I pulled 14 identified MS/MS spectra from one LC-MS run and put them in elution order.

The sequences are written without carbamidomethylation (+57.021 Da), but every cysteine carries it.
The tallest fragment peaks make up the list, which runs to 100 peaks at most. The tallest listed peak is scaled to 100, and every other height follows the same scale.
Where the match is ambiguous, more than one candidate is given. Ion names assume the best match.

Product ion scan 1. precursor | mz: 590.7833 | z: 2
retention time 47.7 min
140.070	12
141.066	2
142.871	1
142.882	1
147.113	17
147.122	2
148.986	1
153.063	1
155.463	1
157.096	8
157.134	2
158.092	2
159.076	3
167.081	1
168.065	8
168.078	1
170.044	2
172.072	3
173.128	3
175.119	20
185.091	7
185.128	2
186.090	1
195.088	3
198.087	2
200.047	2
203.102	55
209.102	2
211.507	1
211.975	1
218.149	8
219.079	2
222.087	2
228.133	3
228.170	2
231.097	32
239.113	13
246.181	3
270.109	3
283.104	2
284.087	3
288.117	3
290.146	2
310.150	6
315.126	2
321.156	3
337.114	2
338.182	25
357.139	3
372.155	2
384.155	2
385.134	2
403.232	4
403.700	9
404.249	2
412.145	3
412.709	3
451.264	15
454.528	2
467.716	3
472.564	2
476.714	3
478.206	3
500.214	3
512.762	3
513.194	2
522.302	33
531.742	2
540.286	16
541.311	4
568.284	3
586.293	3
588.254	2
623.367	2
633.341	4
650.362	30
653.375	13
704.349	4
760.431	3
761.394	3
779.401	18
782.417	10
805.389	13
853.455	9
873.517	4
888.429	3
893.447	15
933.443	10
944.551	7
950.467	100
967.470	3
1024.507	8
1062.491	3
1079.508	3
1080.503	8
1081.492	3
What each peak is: 175.119 [y1], 338.182 [y2], 451.264 [y3], 522.302 [y4], 650.362 [y5], 779.401 [y6], 893.447 [y7], 950.467 [y8], 1079.508 [y9], 231.097 [b2], 288.117 [b3], 158.092 [y1-NH3], 321.156 [y2-NH3], 633.341 [y5-NH3], 761.394 [y6-H2O], 933.443 [y8-NH3], 1062.491 [y9-NH3], 531.742 [y9-NH3++], 270.109 [b3-H2O], 385.134 [b4-NH3], 513.194 [b5-H2O], 203.102 [a2], 157.134 [int(AI-CO)], 172.072 [int(GN)], 185.128 [int(AI)]
Best candidate: TEGNEQAIYR
Posterior probability: 0.99
Runners-up: -

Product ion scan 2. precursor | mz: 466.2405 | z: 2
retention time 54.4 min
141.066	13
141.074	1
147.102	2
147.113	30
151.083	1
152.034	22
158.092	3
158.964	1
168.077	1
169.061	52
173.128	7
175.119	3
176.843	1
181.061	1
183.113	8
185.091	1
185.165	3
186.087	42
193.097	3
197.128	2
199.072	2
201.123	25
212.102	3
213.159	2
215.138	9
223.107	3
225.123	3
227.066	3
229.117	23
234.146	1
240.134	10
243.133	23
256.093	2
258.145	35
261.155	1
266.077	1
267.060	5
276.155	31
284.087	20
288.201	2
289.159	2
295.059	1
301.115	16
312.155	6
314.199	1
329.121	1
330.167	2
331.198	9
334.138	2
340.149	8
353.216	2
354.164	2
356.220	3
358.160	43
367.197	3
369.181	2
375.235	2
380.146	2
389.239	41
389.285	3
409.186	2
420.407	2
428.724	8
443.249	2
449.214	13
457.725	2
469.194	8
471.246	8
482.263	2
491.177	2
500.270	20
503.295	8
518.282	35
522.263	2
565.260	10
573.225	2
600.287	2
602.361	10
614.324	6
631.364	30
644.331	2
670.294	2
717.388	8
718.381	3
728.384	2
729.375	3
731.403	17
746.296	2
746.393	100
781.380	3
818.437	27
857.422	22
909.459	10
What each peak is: 147.113 [y1], 276.155 [y2], 389.239 [y3], 518.282 [y4], 631.364 [y5], 746.393 [y6], 186.087 [b2], 301.115 [b3], 258.145 [y2-H2O], 500.270 [y4-H2O], 728.384 [y6-H2O], 857.422 [y7-NH3], 428.724 [y7-H2O++], 168.077 [b2-H2O], 169.061 [b2-NH3], 284.087 [b3-NH3], 158.092 [a2], 457.725 [p-NH3++], 201.123 [int(DL-CO)], 215.138 [int(LE-CO)], 225.123 [int(LE-H2O)], 229.117 [int(DL)], 243.133 [int(LE)], 340.149 [int(DLE-H2O)], 356.220 [int(LEL)], 358.160 [int(DLE)], 471.246 [int(DLEL)]
Best candidate: GQDLELEK
Posterior probability: 0.99
Runners-up: -

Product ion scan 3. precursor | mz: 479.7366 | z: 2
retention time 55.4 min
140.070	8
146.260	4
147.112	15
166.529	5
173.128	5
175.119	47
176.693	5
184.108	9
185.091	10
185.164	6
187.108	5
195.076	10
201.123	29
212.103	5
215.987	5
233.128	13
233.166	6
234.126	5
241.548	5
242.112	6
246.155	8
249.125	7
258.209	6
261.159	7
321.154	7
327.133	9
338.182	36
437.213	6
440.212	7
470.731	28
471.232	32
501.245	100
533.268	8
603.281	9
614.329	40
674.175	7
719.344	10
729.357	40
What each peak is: 175.119 [y1], 338.182 [y2], 501.245 [y3], 614.329 [y4], 729.357 [y5], 321.154 [y2-NH3], 212.103 [b2-H2O], 327.133 [b3-H2O], 440.212 [b4-H2O], 603.281 [b5-H2O], 470.731 [p-H2O++], 471.232 [p-H2O++ isotope]
Best candidate: QTDIYYR
Posterior probability: 0.99
Runners-up: -

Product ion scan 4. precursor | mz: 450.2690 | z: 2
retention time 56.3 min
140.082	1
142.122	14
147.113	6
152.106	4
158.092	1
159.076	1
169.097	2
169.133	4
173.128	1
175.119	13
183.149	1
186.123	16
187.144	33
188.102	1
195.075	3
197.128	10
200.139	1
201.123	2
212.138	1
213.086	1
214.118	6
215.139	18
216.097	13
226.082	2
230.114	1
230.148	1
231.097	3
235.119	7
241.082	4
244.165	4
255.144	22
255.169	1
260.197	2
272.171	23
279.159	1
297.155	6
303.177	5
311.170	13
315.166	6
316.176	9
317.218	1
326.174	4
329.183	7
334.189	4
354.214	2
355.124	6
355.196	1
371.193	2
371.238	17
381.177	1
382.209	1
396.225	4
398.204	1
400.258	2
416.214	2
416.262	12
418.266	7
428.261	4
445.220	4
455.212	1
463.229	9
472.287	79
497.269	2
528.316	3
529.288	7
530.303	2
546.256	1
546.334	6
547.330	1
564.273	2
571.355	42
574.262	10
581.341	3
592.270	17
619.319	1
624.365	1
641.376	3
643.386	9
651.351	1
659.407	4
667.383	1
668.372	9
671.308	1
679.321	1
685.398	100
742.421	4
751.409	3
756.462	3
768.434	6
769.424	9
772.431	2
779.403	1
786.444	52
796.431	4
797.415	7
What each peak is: 175.119 [y1], 272.171 [y2], 371.238 [y3], 472.287 [y4], 571.355 [y5], 685.398 [y6], 786.444 [y7], 215.139 [b2], 329.183 [b3], 158.092 [y1-NH3], 255.144 [y2-NH3], 354.214 [y3-NH3], 667.383 [y6-H2O], 668.372 [y6-NH3], 768.434 [y7-H2O], 769.424 [y7-NH3], 197.128 [b2-H2O], 311.170 [b3-H2O], 187.144 [a2], 173.128 [int(VT-CO)], 186.123 [int(NV-CO)], 188.102 [int(TN-CO)], 201.123 [int(VT)], 214.118 [int(NV)], 216.097 [int(TN)], 297.155 [int(TNV-H2O)], 315.166 [int(TNV)], 416.214 [int(TNVT)]
Best candidate: ITNVTVPR
Posterior probability: 0.99
Runners-up: -
Likely co-fragmented peptide: HPVEEPLQTGIK (3+), giving 147.113 [y1], 235.119 [b2], 260.197 [y2], 317.218 [y3], 334.189 [b3], 418.266 [y4], 463.229 [b4], 592.270 [b5], 659.407 [y6], 756.462 [y7]

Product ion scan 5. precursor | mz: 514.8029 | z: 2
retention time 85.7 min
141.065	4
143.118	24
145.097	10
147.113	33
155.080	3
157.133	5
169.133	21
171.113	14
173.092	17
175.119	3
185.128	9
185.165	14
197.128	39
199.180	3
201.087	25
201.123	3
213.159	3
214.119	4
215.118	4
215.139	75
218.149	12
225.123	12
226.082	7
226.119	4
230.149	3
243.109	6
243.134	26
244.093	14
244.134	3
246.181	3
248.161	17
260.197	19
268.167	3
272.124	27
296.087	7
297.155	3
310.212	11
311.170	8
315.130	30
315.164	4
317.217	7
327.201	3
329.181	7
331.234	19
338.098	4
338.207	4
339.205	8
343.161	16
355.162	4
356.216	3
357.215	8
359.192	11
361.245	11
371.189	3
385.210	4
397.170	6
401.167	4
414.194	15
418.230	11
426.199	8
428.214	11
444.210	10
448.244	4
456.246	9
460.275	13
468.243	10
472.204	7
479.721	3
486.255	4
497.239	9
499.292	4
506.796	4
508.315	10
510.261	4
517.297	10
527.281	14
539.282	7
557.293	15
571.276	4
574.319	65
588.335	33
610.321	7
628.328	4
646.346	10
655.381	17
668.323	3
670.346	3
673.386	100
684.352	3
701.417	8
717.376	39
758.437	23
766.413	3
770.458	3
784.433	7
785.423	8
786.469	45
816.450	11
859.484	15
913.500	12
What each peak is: 147.113 [y1], 260.197 [y2], 331.234 [y3], 460.275 [y4], 574.319 [y5], 673.386 [y6], 786.469 [y7], 243.134 [b2], 356.216 [b3], 557.293 [y5-NH3], 655.381 [y6-H2O], 225.123 [b2-H2O], 338.207 [b3-H2O], 215.139 [a2], 315.130 [int(NEA)], 327.201 [int(IVN)], 343.161 [int(VNE)], 414.194 [int(VNEA)], 428.214 [int(NEAL)], 456.246 [int(IVNE)]
Best candidate: ELIVNEALK
Posterior probability: 0.99
Runners-up: -
Likely co-fragmented peptide: TAIAEAAPVAEAEAVK (3+), giving 173.092 [b2], 246.181 [y2], 317.217 [y3], 357.215 [b4], 486.255 [b5], 517.297 [y5], 628.328 [b7], 717.376 [y7], 816.450 [y8], 913.500 [y9]

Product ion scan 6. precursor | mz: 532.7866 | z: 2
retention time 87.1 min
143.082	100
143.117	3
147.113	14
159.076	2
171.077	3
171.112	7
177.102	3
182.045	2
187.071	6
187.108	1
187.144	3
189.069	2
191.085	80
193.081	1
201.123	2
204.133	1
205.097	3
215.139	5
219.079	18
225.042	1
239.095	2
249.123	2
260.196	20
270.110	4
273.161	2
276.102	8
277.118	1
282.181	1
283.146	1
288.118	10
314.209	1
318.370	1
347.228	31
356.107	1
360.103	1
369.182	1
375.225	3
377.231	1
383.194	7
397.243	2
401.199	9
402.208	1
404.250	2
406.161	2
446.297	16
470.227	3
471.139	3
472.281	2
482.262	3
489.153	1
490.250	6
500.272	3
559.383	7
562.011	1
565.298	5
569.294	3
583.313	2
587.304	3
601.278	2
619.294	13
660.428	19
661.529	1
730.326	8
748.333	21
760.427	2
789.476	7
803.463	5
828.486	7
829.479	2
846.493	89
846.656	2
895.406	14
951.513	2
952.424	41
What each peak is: 147.113 [y1], 260.196 [y2], 347.228 [y3], 446.297 [y4], 559.383 [y5], 660.428 [y6], 789.476 [y7], 846.493 [y8], 219.079 [b2], 276.102 [b3], 828.486 [y8-H2O], 191.085 [a2], 159.076 [int(GE-CO)], 187.071 [int(GE)], 187.108 [int(VS)], 187.144 [int(TL-CO)], 189.069 [int(MG)], 201.123 [int(SL)], 215.139 [int(TL)], 270.110 [int(GET-H2O)], 288.118 [int(GET)], 314.209 [int(TLV)]
Best candidate: SMGETLVSLK
Posterior probability: 0.99
Runners-up: -
Likely co-fragmented peptide: LGFEEDDLK (2+), giving 171.112 [b2], 375.225 [y3], 490.250 [y4], 619.294 [y5], 748.333 [y6], 895.406 [y7], 952.424 [y8]

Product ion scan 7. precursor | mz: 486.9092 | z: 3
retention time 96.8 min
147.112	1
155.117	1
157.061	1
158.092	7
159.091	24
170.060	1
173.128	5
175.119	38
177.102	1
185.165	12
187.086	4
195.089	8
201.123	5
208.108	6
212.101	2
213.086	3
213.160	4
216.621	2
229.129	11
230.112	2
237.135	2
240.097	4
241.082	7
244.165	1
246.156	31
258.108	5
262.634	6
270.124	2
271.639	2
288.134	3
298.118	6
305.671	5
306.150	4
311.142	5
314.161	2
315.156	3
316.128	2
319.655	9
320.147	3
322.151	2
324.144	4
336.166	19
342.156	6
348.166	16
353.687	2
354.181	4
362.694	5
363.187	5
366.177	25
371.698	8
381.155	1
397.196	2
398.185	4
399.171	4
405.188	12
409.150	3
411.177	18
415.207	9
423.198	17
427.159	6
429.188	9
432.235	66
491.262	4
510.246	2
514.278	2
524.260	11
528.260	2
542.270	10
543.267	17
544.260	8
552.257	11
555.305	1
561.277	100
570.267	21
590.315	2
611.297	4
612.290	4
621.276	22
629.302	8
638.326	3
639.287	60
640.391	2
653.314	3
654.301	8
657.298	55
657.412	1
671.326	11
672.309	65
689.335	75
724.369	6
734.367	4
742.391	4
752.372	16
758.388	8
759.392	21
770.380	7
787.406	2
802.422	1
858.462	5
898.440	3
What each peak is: 175.119 [y1], 246.156 [y2], 432.235 [y3], 216.621 [y3++], 561.277 [y4], 689.335 [y5], 802.422 [y6], 366.177 [b3], 423.198 [b4], 212.101 [b4++], 570.267 [b5], 657.298 [b6], 770.380 [b7], 898.440 [b8], 158.092 [y1-NH3], 229.129 [y2-NH3], 415.207 [y3-NH3], 208.108 [y3-NH3++], 543.267 [y4-H2O], 671.326 [y5-H2O], 672.309 [y5-NH3], 336.166 [y5-H2O++], 510.246 [y8-NH3++], 348.166 [b3-H2O], 405.188 [b4-H2O], 552.257 [b5-H2O], 639.287 [b6-H2O], 320.147 [b6-H2O++], 752.372 [b7-H2O], 201.123 [a2], 542.270 [a5], 629.302 [a6], 742.391 [a7], 195.089 [int(HG)], 230.112 [int(QE-CO)], 237.135 [int(VH)], 240.097 [int(QE-H2O)], 258.108 [int(QE)], 288.134 [int(EW-CO)], 298.118 [int(EW-H2O)], 316.128 [int(EW)], 342.156 [int(HGF)], 429.188 [int(HGFS)], 159.091 [imm W]
Best candidate: EVHGFSIQEWAR
Posterior probability: 0.99
Runners-up: -

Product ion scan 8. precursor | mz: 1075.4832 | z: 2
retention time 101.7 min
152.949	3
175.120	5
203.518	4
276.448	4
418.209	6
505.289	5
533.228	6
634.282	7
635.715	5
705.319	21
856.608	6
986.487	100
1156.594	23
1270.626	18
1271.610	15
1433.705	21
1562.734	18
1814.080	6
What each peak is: 175.120 [y1], 418.209 [y3], 533.228 [y4], 634.282 [y5], 705.319 [y6], 986.487 [y9], 1156.594 [y11], 1270.626 [y12], 1433.705 [y13], 1562.734 [y14]
Best candidate: ANDTGEEYNGLPALATDENR
Posterior probability: 0.99
Runners-up: -

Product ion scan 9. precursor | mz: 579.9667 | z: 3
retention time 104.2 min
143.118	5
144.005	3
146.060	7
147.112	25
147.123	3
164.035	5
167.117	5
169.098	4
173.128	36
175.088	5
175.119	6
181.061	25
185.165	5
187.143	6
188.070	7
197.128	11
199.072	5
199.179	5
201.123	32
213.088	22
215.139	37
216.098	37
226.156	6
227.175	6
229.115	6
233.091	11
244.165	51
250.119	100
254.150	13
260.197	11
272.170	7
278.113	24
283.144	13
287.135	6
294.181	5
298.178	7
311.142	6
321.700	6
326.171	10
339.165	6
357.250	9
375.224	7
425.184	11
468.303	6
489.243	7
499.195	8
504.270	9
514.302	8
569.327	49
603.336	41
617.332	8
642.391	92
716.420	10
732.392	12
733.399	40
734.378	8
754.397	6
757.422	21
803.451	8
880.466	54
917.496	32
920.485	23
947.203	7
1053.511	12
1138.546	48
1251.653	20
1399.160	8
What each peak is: 147.112 [y1], 260.197 [y2], 642.391 [y5], 321.700 [y5++], 757.422 [y6], 920.485 [y7], 1138.546 [y9], 1251.653 [y10], 216.098 [b2], 287.135 [b3], 199.072 [b2-NH3]
Best candidate: SQASLLSMYDPERLK
Posterior probability: 0.99
Runners-up: -
Likely co-fragmented peptide: NYFYPDLPK (2+), giving 244.165 [y2], 278.113 [b2], 357.250 [y3], 425.184 [b3], 569.327 [y5], 732.392 [y6]

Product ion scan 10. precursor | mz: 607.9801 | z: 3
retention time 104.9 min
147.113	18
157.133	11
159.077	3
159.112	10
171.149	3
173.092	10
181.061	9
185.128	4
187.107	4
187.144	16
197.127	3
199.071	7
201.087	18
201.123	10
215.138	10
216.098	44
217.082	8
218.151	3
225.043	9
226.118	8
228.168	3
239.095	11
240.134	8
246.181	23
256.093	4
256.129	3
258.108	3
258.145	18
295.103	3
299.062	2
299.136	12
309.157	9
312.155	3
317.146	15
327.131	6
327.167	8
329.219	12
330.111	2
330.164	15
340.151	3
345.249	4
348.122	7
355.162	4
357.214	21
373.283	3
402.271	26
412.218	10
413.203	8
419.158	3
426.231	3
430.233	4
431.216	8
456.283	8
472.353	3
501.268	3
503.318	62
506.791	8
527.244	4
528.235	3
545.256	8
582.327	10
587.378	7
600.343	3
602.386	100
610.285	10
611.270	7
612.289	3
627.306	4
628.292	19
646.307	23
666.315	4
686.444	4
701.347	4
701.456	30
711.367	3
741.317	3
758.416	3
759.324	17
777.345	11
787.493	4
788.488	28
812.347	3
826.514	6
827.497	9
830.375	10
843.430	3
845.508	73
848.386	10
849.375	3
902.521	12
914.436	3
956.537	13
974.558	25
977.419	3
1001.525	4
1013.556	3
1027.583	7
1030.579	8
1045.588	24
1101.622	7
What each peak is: 147.113 [y1], 246.181 [y2], 345.249 [y3], 402.271 [y4], 503.318 [y5], 602.386 [y6], 701.456 [y7], 788.488 [y8], 845.508 [y9], 974.558 [y10], 1045.588 [y11], 216.098 [b2], 317.146 [b3], 430.233 [b4], 545.256 [b5], 646.307 [b6], 777.345 [b7], 848.386 [b8], 977.419 [b9], 228.168 [y2-H2O], 827.497 [y9-H2O], 956.537 [y10-H2O], 1027.583 [y11-H2O], 199.071 [b2-NH3], 299.136 [b3-H2O], 412.218 [b4-H2O], 413.203 [b4-NH3], 527.244 [b5-H2O], 528.235 [b5-NH3], 628.292 [b6-H2O], 830.375 [b8-H2O], 159.077 [int(TG)], 159.112 [int(SV-CO)], 173.092 [int(AE-CO)], 187.107 [int(SV)], 187.144 [int(TL-CO)], 197.127 [int(TL-H2O)], 201.087 [int(AE)], 201.123 [int(VT)], 215.138 [int(TL)], 217.082 [int(DT)], 240.134 [int(VTG-H2O)], 258.108 [int(AEG)], 258.145 [int(VTG)], 312.155 [int(TLD-H2O)], 330.111 [int(DTM-H2O)], 330.164 [int(TLD)], 348.122 [int(DTM)], 357.214 [int(VVTG)], 419.158 [int(DTMA)], 431.216 [int(TLDT)]
Best candidate: SQTLDTMAEGSVVTGVVK
Posterior probability: 0.99
Runners-up: -

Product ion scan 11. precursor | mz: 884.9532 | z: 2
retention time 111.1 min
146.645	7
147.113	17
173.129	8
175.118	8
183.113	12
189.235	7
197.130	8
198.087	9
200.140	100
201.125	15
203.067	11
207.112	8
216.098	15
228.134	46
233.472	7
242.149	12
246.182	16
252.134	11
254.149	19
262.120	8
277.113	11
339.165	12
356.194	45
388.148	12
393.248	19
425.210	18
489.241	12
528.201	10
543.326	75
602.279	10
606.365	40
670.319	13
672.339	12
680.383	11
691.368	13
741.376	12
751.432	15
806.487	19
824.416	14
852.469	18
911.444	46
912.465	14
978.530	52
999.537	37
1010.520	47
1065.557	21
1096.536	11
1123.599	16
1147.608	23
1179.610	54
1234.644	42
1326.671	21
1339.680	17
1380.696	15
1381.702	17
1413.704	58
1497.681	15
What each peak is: 147.113 [y1], 246.182 [y2], 393.248 [y3], 606.365 [y5], 806.487 [y7], 978.530 [y9], 1065.557 [y10], 1179.610 [y11], 1326.671 [y12], 1413.704 [y13], 228.134 [b2], 356.194 [b3], 339.165 [b3-NH3], 425.210 [b4-H2O], 200.140 [a2], 173.129 [int(TV-CO)], 183.113 [int(TV-H2O)], 198.087 [int(QS-H2O)], 201.125 [int(TV)], 216.098 [int(QS)], 242.149 [int(IQ)], 262.120 [int(FN)]
Best candidate: NIQSFNSGDTVNVFVK
Posterior probability: 0.90
Runners-up: -

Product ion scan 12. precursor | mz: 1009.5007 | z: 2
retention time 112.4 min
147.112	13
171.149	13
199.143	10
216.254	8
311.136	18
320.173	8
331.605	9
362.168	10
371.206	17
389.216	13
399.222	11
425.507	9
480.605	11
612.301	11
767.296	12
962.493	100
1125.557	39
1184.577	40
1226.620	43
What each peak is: 147.112 [y1], 389.216 [y3], 962.493 [y8], 1125.557 [y9], 1226.620 [y10], 199.143 [b2], 371.206 [y3-H2O], 612.301 [b7-NH3], 171.149 [a2], 362.168 [int(TYP)]
Best candidate: VVGTTNGYTYPTDFLQNK
Posterior probability: 0.90
Runners-up: -

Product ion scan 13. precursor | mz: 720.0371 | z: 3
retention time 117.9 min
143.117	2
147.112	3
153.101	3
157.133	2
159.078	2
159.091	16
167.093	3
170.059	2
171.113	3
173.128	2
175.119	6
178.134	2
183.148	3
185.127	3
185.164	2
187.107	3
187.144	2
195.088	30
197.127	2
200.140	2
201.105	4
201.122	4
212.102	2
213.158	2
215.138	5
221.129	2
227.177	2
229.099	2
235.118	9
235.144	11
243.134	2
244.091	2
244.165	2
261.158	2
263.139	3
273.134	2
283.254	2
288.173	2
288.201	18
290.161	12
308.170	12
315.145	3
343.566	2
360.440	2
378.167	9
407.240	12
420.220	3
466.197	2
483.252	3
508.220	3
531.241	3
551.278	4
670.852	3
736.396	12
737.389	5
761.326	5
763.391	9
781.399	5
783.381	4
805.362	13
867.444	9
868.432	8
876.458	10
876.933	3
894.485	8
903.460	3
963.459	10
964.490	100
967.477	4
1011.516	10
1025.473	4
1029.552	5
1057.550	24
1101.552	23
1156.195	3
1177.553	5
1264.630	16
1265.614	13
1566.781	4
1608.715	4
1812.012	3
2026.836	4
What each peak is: 175.119 [y1], 288.201 [y2], 736.396 [y6], 867.444 [y7], 964.490 [y8], 1101.552 [y9], 551.278 [y9++], 1264.630 [y10], 783.381 [y13++], 195.088 [b2], 308.170 [b3], 407.240 [b4], 781.399 [b7], 894.485 [b8], 1057.550 [b9], 290.161 [b3-H2O], 763.391 [b7-H2O], 876.458 [b8-H2O], 167.093 [a2], 1029.552 [a9], 143.117 [int(GI-CO)], 171.113 [int(GI)], 185.164 [int(IV-CO)], 187.144 [int(TI-CO)], 197.127 [int(TI-H2O)], 201.105 [int(PM-CO)], 213.158 [int(IV)], 215.138 [int(TI)], 229.099 [int(PM)], 235.118 [int(HP)], 243.134 [int(EL)], 378.167 [int(TFE)], 159.091 [imm W]
Best candidate: HGIVWSTIYHPMATFELR
Posterior probability: 0.99
Runners-up: -

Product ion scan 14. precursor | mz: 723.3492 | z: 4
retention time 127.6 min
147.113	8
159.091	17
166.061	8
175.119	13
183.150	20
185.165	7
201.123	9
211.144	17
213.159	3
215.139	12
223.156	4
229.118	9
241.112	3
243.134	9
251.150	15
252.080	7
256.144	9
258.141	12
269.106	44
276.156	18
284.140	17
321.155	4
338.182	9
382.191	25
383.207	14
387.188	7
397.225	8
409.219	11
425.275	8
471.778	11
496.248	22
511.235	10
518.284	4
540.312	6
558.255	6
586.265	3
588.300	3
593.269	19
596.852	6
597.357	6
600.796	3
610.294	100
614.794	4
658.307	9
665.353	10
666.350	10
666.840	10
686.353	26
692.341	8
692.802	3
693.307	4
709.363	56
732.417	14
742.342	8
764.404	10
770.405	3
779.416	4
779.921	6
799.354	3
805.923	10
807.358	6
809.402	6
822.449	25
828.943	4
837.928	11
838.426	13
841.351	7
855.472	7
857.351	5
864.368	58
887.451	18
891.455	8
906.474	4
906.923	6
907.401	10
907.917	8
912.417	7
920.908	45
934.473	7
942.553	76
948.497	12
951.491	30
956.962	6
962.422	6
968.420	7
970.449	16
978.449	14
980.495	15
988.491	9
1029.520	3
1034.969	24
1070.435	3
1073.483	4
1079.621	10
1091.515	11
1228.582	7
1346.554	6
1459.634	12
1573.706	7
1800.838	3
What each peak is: 175.119 [y1], 338.182 [y2], 409.219 [y3], 496.248 [y4], 610.294 [y5], 709.363 [y6], 822.449 [y7], 951.491 [y8], 269.106 [b2], 382.191 [b3], 511.235 [b4], 658.307 [b5], 1073.483 [b9], 692.802 [b12++], 742.342 [b13++], 864.368 [b15++], 920.908 [b16++], 970.449 [b17++], 1034.969 [b18++], 1091.515 [b19++], 321.155 [y2-NH3], 593.269 [y5-NH3], 692.341 [y6-NH3], 934.473 [y8-NH3], 241.112 [a2], 185.165 [int(LV-CO)], 201.123 [int(VE-CO)], 213.159 [int(LV)], 215.139 [int(IE-CO)], 223.156 [int(HI-CO)], 229.118 [int(VE)], 243.134 [int(IE)], 251.150 [int(HI)], 693.307 [b12++ isotope]
Best candidate: MHIEFTQADSSHVEDLVELVNSAYR
Posterior probability: 0.99
Runners-up: -

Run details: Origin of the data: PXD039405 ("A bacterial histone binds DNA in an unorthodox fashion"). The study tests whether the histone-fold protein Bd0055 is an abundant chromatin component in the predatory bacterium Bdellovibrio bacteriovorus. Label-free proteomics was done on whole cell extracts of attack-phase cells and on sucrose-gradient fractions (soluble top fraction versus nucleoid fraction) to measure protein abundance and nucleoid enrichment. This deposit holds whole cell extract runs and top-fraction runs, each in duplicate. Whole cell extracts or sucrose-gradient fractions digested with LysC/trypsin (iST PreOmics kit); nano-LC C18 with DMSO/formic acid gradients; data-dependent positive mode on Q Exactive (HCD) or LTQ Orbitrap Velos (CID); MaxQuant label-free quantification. Sample conditions: organism: Bdellovibrio bacteriovorus; material: cells; extract: whole cell extract; method: Q Exactive, HCD, 120 min gradient. The digest was prepared with trypsin. The fragments were produced by HCD.